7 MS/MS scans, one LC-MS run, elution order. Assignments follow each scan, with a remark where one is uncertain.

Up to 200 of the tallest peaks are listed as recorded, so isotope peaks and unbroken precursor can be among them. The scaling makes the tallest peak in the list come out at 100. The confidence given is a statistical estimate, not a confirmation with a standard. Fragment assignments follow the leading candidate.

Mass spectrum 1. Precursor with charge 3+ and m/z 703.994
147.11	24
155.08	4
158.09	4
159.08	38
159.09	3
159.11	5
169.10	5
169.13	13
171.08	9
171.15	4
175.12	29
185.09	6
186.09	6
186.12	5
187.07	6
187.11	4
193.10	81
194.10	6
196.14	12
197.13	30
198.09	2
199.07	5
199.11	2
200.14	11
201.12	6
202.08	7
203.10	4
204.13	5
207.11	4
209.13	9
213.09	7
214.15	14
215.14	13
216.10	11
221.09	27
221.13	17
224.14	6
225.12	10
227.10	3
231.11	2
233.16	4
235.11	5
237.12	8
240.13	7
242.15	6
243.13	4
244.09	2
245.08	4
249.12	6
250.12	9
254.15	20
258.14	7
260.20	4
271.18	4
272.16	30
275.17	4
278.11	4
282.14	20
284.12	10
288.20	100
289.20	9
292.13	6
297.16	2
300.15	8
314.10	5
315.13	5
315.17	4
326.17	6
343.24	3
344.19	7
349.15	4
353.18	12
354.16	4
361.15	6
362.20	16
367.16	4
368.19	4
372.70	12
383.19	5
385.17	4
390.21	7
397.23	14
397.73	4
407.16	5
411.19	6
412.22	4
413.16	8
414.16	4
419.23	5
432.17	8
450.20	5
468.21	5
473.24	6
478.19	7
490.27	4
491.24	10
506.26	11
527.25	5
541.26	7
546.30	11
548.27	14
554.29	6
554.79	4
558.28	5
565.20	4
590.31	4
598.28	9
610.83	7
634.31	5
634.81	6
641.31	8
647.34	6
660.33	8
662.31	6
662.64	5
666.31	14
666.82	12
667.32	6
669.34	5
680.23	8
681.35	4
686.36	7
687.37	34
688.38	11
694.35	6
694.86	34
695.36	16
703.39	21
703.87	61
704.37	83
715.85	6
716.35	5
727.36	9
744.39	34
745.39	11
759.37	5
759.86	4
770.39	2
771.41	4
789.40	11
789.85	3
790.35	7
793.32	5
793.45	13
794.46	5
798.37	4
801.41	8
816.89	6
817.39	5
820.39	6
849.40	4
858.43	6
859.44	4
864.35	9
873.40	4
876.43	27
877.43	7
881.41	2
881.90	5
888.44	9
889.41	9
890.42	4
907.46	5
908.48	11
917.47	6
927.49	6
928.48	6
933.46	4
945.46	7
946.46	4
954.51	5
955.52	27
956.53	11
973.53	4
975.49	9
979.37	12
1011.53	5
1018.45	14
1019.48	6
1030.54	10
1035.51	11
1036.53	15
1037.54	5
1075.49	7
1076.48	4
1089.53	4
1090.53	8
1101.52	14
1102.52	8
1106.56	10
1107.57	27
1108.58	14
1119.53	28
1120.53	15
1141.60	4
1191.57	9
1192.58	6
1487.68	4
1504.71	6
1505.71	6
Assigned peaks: none
Proposed peptide: unassigned

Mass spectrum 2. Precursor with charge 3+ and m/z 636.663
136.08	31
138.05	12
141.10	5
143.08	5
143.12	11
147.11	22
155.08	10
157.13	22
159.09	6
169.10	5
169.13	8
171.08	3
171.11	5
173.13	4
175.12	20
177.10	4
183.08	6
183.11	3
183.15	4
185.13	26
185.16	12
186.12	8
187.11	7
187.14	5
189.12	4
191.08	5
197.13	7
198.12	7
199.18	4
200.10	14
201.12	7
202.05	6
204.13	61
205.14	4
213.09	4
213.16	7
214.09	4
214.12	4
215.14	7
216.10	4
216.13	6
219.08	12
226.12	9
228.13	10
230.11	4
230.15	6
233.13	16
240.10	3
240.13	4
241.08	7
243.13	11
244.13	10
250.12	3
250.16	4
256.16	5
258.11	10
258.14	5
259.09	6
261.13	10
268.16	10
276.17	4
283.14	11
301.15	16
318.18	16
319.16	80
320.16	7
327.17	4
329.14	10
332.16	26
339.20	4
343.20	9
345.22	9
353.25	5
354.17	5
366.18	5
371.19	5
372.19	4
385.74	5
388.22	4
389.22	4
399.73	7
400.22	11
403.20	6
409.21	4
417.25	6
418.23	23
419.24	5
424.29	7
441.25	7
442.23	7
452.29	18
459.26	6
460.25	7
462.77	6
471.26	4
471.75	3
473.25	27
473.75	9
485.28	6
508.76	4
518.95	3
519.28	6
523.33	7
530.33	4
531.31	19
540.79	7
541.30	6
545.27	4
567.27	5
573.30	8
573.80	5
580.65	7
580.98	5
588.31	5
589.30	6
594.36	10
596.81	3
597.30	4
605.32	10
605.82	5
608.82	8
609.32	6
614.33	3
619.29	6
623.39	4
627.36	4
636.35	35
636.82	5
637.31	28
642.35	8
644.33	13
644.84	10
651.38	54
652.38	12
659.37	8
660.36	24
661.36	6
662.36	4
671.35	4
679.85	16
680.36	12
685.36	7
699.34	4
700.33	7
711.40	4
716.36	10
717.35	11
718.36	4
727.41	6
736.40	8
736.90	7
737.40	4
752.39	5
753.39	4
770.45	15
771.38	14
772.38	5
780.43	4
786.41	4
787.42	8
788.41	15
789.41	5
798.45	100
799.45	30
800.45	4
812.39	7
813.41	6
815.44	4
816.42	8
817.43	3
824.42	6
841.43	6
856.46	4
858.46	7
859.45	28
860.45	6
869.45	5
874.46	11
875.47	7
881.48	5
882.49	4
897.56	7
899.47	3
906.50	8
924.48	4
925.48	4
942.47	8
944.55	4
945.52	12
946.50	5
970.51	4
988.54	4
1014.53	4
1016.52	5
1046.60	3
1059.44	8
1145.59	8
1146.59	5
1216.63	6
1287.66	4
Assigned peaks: none
Proposed peptide: no peptide assigned

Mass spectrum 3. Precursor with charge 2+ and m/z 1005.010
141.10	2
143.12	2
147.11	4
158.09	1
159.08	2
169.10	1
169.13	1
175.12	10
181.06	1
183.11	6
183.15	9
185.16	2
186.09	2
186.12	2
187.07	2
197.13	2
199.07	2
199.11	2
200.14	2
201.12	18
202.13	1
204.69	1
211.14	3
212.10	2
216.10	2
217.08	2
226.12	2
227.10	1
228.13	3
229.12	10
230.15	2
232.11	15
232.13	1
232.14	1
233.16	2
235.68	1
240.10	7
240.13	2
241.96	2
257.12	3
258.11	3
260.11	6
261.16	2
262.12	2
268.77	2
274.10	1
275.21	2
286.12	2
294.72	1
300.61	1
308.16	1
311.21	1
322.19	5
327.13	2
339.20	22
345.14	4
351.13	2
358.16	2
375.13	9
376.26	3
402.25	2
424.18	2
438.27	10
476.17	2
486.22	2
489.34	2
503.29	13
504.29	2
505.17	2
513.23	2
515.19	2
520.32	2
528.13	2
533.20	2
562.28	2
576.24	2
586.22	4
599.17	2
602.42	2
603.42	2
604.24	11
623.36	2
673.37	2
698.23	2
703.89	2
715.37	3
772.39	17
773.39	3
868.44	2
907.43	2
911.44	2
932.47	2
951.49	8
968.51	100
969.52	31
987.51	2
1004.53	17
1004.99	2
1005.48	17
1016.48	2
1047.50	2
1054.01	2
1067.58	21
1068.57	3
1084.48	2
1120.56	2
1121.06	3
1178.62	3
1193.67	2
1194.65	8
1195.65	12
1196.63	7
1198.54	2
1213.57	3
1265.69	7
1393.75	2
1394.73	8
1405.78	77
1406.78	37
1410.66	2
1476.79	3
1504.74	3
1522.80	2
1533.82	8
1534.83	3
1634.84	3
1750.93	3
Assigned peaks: none
Proposed peptide: no confident match

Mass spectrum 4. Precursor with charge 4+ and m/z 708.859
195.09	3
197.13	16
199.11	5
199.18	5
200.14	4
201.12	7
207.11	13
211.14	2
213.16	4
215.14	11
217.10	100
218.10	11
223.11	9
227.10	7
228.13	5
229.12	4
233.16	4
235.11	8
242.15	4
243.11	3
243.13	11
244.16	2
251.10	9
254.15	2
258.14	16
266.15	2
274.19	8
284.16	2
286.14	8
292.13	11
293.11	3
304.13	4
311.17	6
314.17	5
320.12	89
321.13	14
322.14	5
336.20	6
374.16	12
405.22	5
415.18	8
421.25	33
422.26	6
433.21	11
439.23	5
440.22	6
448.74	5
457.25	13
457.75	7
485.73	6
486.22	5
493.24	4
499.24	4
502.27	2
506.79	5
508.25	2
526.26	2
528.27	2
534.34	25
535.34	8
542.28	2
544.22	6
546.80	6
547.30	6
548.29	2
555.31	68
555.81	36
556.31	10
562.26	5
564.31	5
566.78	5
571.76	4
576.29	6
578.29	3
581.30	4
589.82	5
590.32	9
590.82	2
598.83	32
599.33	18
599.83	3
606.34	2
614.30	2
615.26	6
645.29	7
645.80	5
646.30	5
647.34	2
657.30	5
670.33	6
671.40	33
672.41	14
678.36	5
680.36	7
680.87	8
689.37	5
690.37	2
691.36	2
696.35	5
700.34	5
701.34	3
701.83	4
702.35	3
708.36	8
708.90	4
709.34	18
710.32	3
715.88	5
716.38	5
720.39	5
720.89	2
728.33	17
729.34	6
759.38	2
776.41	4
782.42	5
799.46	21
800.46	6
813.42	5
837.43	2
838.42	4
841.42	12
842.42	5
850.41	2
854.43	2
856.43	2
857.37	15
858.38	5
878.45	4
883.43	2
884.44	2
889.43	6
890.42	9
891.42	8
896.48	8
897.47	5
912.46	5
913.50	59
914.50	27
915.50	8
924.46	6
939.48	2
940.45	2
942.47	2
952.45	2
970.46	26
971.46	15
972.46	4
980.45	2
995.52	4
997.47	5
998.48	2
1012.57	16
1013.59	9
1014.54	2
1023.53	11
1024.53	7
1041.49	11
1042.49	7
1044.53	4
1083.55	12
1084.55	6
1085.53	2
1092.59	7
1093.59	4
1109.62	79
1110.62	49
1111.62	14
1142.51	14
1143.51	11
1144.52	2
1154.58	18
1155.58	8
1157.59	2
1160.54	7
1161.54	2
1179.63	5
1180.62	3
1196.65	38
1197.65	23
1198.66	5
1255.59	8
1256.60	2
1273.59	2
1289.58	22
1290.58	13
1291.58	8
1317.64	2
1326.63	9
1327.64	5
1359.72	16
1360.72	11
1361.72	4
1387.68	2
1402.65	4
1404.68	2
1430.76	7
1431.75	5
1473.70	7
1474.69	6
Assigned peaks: HG internal = 195.09, PV internal = 197.13, DI-CO internal = 201.12, AY-CO internal = 207.11, IE-CO internal = 215.14, YS-CO internal = 223.11, DI internal = 229.12, AY internal = 235.11, IE internal = 243.13, YS internal = 251.10, SPV-H2O internal = 266.15, y(2) = 274.19, SPV internal = 284.16, a(2) = 292.13, YE internal = 293.11, AYS-H2O internal = 304.13, PVN internal = 311.17, ELA internal = 314.17, b(2) = 320.12, b(2) iso1 = 321.13, AYS internal = 322.14, y(5)++ = 336.20, y(3) = 421.25, y(3) iso1 = 422.26, b(3) = 433.21, PVNQ internal = 439.23, y(7)-NH3++ = 448.74, y(7)++ = 457.25, y(7)++ iso1 = 457.75, b(9)++ = 499.24, y(8)++ = 506.79, y(4) = 534.34, y(4) iso1 = 535.34, y(9)-NH3++ = 546.80, y(9)-NH3++ iso1 = 547.30, y(9)++ = 555.31, y(9)++ iso1 = 555.81, y(9)++ iso2 = 556.31, PVNQH internal = 576.29, y(10)-H2O++ = 589.82, y(10)-NH3++ = 590.32, y(10)-NH3++ iso1 = 590.82, y(10)++ = 598.83, y(10)++ iso1 = 599.33, y(10)++ iso2 = 599.83, b(11)++ = 645.29, y(5) = 671.40, y(5) iso1 = 672.41, y(11)++ = 680.36, y(11)++ iso1 = 680.87, PVNQHI internal = 689.37, PVNQHI internal iso1 = 690.37, y(18)+++ = 696.35, b(12)++ = 701.83, y(12)++ = 715.88, y(12)++ iso1 = 716.38, y(6)-NH3 = 782.42, b(7) = 883.43, b(7) iso1 = 884.44, y(7)-NH3 = 896.48, a(8) = 912.46, y(7) = 913.50, y(7) iso1 = 914.50, b(8) = 940.45, b(9) = 997.47, b(9) iso1 = 998.48, y(8) = 1012.57, y(9)-NH3 = 1092.59, y(9)-NH3 iso1 = 1093.59, y(9) = 1109.62, y(9) iso1 = 1110.62, y(9) iso2 = 1111.62, b(10) = 1160.54, b(10) iso1 = 1161.54, y(10)-NH3 = 1179.63, y(10)-NH3 iso1 = 1180.62, y(10) = 1196.65, y(10) iso1 = 1197.65, y(10) iso2 = 1198.66, b(11) = 1289.58, b(11) iso1 = 1290.58, b(11) iso2 = 1291.58, y(11) = 1359.72, y(11) iso1 = 1360.72, y(11) iso2 = 1361.72, y(12) = 1430.76, y(12) iso1 = 1431.75, b(13) = 1473.70, b(13) iso1 = 1474.69
Proposed peptide: (cam)-FDIELAHGGYELAYSPVNQHIFVR
Confidence: tentative
Lower-ranked matches: FD(cam)IELAHGGYELAYSPVNQHIFVR [speculative]
The peaks do not settle the modification site.

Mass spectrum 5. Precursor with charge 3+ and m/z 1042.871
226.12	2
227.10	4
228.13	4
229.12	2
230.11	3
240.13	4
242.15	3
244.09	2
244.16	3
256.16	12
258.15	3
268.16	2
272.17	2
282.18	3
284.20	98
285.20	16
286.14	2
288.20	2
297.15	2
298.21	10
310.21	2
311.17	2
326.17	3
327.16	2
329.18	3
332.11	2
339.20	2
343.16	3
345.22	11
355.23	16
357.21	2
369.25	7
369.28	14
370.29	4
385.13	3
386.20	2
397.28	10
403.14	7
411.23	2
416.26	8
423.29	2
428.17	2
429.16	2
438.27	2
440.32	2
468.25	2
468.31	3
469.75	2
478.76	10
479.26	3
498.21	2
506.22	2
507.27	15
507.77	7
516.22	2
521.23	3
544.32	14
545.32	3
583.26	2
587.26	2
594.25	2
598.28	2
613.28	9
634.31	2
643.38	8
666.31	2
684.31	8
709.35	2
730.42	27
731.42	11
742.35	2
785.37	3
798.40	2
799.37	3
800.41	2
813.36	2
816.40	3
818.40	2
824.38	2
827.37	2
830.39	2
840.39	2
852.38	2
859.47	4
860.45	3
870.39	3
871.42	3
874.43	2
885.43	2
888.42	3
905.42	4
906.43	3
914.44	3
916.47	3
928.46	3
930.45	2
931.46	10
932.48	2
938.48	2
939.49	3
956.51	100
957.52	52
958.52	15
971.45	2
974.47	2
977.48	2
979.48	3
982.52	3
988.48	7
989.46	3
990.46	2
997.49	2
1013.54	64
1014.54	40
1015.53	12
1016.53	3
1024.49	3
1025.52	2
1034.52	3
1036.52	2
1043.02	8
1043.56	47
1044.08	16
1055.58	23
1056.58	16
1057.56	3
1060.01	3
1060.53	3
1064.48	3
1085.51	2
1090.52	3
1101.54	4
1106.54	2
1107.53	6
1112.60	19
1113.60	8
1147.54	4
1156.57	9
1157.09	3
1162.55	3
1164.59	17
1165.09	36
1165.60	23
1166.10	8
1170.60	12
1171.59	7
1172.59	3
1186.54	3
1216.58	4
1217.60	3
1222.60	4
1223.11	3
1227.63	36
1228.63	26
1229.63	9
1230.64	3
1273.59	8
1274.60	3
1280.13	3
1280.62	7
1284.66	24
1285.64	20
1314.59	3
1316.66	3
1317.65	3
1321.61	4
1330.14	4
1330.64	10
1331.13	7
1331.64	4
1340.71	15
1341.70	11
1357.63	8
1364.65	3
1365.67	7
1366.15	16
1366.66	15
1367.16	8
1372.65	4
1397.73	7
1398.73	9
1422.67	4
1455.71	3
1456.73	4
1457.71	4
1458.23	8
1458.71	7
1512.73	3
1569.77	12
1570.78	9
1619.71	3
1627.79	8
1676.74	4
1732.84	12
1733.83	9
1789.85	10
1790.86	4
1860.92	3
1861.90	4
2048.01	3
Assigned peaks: PE internal = 227.10, VQ internal = 228.13, DI internal = 229.12, AGI internal = 242.15, AIA internal = 256.16, PLA internal = 282.18, b(3) = 284.20, b(3) iso1 = 285.20, DIG internal = 286.14, y(2) = 288.20, LAI internal = 298.21, DPL internal = 326.17, TDD internal = 332.11, NDI internal = 343.16, y(3) = 345.22, AIAT internal = 357.21, LAIA internal = 369.25, a(4) = 369.28, a(4) iso1 = 370.29, AE(cam)K internal = 386.20, b(4) = 397.28, ATDD internal = 403.14, y(4) = 416.26, a(5) = 440.32, PLAE(cam) internal = 468.25, b(5) = 468.31, y(9)-H2O++ = 469.75, y(9)++ = 478.76, y(9)++ iso1 = 479.26, YNDI internal = 506.22, KYND internal = 521.23, y(5) = 544.32, y(5) iso1 = 545.32, y(6) = 643.38, y(7) = 730.42, y(7) iso1 = 731.42, b(16)-NH3++ = 885.43, y(9)-NH3 = 939.49, y(9) = 956.51, y(9) iso1 = 957.52, y(9) iso2 = 958.52, y(10) = 1055.58, y(10) iso1 = 1056.58, y(21)++ = 1164.59, y(21)++ iso1 = 1165.09, y(21)++ iso2 = 1165.60, y(21)++ iso3 = 1166.10, y(11) = 1170.60, y(12) = 1227.63, y(12) iso1 = 1228.63, y(12) iso2 = 1229.63, y(12) iso3 = 1230.64, y(24)-NH3++ = 1321.61, y(24)++ = 1330.14, y(24)++ iso1 = 1330.64, y(13) = 1340.71, y(25)++ = 1365.67, y(27)++ = 1457.71, y(15) = 1569.77, y(15) iso1 = 1570.78, y(16) = 1732.84, y(17) = 1860.92
Proposed peptide: VLAIATDDPLAE(cam)KYNDIGDVPESVQAGIR
Confidence: tentative
Lower-ranked matches: VLAIATDDPLAEK(cam)YNDIGDVPESVQAGIR [speculative]
The peaks do not settle the modification site.

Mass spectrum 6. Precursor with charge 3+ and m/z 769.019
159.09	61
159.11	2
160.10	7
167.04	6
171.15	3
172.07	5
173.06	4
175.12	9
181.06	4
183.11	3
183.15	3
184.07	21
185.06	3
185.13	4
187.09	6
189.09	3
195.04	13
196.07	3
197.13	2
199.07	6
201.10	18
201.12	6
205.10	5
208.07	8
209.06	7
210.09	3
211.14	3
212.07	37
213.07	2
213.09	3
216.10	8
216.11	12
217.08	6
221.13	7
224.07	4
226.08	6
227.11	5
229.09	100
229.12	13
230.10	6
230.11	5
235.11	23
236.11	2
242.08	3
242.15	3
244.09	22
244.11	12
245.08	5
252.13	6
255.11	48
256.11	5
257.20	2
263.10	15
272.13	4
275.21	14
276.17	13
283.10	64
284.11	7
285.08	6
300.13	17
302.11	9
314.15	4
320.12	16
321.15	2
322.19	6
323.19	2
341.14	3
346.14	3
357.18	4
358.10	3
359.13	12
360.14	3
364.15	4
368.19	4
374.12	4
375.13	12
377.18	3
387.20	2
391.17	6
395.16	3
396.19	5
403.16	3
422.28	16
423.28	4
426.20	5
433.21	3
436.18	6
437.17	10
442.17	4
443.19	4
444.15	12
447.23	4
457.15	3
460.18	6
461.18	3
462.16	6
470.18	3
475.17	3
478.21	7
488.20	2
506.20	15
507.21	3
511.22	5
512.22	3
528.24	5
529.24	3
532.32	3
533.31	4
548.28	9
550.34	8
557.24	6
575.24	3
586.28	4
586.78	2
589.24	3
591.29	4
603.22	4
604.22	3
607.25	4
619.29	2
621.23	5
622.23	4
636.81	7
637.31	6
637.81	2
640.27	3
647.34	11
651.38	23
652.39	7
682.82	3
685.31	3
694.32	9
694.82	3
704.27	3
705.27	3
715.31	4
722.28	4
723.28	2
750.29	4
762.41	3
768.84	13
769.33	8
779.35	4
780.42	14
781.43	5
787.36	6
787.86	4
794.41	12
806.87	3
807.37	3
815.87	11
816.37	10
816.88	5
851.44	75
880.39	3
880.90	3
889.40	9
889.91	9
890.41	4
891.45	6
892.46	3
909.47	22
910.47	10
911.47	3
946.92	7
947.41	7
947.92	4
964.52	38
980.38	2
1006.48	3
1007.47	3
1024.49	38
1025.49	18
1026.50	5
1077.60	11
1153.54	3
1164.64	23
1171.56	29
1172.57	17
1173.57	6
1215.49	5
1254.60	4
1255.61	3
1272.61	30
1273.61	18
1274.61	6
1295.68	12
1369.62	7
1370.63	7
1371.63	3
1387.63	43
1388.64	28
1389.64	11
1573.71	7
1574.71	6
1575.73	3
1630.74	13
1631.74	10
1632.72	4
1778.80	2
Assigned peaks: imm. W = 159.09, imm. W iso1 = 160.10, b(1) = 172.07, AI internal = 185.13, DT-CO internal = 189.09, DT-H2O internal = 199.07, a(2) = 201.10, ID-CO internal = 201.12, FG internal = 205.10, b(2)-NH3 = 212.07, b(2)-NH3 iso1 = 213.07, GW-CO internal = 216.11, DT internal = 217.08, b(2) = 229.09, ID internal = 229.12, b(2) iso1 = 230.10, TQ internal = 230.11, DF-CO internal = 235.11, DF-CO internal iso1 = 236.11, GAI internal = 242.15, GW internal = 244.11, DE internal = 245.08, y(2)-H2O = 257.20, DF internal = 263.10, a(3) = 272.13, y(2) = 275.21, FK internal = 276.17, b(3)-NH3 = 283.10, b(3)-NH3 iso1 = 284.11, b(3) = 300.13, WD internal = 302.11, DFG internal = 320.12, DTF-H2O internal = 346.14, GAID internal = 357.18, GWD internal = 359.13, EET internal = 360.14, DTF internal = 364.15, DEE internal = 374.12, TQF internal = 377.18, b(4)-NH3 = 396.19, WDT internal = 403.16, y(3) = 422.28, y(3) iso1 = 423.28, IDFG internal = 433.21, GWDT internal = 460.18, EETQ internal = 488.20, DFGW internal = 506.20, DFGW internal iso1 = 507.21, b(5)-NH3 = 511.22, b(5)-NH3 iso1 = 512.22, b(5) = 528.24, b(5) iso1 = 529.24, y(4)-H2O = 532.32, y(4)-NH3 = 533.31, y(4) = 550.34, y(9)++ = 586.28, y(9)++ iso1 = 586.78, y(10)++ = 636.81, y(10)++ iso1 = 637.31, y(10)++ iso2 = 637.81, y(5) = 651.38, y(5) iso1 = 652.39, y(11)-H2O++ = 685.31, y(11)++ = 694.32, y(11)++ iso1 = 694.82, b(7)-NH3 = 715.31, y(6)-H2O = 762.41, y(6) = 780.42, y(6) iso1 = 781.43, y(12)++ = 787.36, y(12)++ iso1 = 787.86, y(13)-H2O++ = 806.87, y(13)-H2O++ iso1 = 807.37, y(13)++ = 815.87, y(13)++ iso1 = 816.37, y(13)++ iso2 = 816.88, y(14)-H2O++ = 880.39, y(14)-H2O++ iso1 = 880.90, y(14)++ = 889.40, y(14)++ iso1 = 889.91, y(14)++ iso2 = 890.41, y(7)-H2O = 891.45, y(7)-H2O iso1 = 892.46, y(7) = 909.47, y(7) iso1 = 910.47, y(7) iso2 = 911.47, y(15)++ = 946.92, y(15)++ iso1 = 947.41, y(15)++ iso2 = 947.92, y(8)-H2O = 1006.48, y(8)-NH3 = 1007.47, y(8) = 1024.49, y(8) iso1 = 1025.49, y(8) iso2 = 1026.50, y(9)-H2O = 1153.54, y(9) = 1171.56, y(9) iso1 = 1172.57, y(9) iso2 = 1173.57, y(10)-H2O = 1254.60, y(10)-H2O iso1 = 1255.61, y(10) = 1272.61, y(10) iso1 = 1273.61, y(10) iso2 = 1274.61, y(11)-H2O = 1369.62, y(11)-H2O iso1 = 1370.63, y(11)-H2O iso2 = 1371.63, y(11) = 1387.63, y(11) iso1 = 1388.64, y(11) iso2 = 1389.64, y(12) = 1573.71, y(12) iso1 = 1574.71, y(13) = 1630.74, y(13) iso1 = 1631.74
Proposed peptide: (cam)-NGAIDFGWDTFDEETQFKK
Confidence: fair

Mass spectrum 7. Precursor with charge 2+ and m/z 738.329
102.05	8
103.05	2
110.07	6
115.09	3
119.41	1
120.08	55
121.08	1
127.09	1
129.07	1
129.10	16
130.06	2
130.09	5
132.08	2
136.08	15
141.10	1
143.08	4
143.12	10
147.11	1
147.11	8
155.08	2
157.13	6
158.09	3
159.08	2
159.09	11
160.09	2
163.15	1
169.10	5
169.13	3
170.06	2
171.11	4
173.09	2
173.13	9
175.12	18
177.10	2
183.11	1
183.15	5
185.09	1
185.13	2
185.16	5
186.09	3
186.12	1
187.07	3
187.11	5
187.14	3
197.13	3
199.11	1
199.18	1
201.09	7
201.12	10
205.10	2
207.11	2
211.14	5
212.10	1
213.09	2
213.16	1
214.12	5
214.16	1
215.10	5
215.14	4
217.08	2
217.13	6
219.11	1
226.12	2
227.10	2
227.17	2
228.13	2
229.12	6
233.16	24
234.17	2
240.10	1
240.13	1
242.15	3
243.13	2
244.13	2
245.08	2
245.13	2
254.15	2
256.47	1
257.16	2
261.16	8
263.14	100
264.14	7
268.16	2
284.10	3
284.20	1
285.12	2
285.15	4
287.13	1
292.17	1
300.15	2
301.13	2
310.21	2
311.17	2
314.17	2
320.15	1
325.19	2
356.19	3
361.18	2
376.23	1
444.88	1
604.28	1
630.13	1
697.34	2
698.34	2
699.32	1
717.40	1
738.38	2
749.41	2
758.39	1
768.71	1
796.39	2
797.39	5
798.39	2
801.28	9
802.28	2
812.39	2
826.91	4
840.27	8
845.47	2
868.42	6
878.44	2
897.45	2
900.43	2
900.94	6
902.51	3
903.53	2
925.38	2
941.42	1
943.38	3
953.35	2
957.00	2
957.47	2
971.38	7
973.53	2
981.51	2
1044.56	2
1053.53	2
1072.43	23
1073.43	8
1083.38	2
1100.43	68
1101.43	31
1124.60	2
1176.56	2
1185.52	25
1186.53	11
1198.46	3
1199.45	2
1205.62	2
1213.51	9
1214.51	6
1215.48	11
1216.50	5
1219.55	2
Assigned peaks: imm. E = 102.05, imm. F = 120.08, imm. F iso1 = 121.08, GL-CO internal = 143.12, GL internal = 171.11, IP-CO internal = 183.15, IP internal = 211.14, LE-CO internal = 215.14, IN internal = 228.13, a(2) = 233.16, a(2) iso1 = 234.17, LE internal = 243.13, y(2)-H2O = 245.13, b(2) = 261.16, y(2) = 263.14, y(2) iso1 = 264.14, GLE internal = 300.15, y(3) = 376.23, b(6) = 801.28, b(6) iso1 = 802.28, y(7) = 812.39, y(8) = 941.42, b(8) = 971.38, a(9) = 1072.43, a(9) iso1 = 1073.43, b(9)-NH3 = 1083.38, b(9) = 1100.43, b(9) iso1 = 1101.43, a(10) = 1185.52, a(10) iso1 = 1186.53, y(10)-NH3 = 1198.46, b(10) = 1213.51, b(10) iso1 = 1214.51, y(10) = 1215.48
Proposed peptide: FINC(cam)EDGLEIPF with a sodium ion in place of a proton (+21.982 Da); the site is not settled
Confidence: good

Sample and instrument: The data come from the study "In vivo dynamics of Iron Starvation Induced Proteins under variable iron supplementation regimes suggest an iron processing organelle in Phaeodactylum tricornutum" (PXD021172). The sample originates from Phaeodactylum tricornutum. The sample: material: cells. Enzyme: trypsin. Source instrument: Q Exactive Plus.